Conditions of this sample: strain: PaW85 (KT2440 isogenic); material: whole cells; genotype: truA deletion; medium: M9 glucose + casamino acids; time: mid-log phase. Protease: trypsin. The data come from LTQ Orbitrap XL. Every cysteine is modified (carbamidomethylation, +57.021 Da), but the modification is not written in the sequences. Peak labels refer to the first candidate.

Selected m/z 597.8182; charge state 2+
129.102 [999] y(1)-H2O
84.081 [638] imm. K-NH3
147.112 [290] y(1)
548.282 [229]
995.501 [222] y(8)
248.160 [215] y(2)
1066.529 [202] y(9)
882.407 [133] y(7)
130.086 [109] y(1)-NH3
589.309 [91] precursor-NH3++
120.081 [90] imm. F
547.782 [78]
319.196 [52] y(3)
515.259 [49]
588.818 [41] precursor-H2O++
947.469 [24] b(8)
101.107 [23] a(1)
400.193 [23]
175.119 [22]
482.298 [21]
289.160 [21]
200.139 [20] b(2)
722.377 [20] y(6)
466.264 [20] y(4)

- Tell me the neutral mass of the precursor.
  1193.622 Da, the result of (m/z minus 1.00728) times 2.

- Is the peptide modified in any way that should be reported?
  No, none.

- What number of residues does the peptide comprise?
  Residue count: 10.

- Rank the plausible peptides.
  KALCQQFATK
Confidence: 99%
Alternatives: nothing close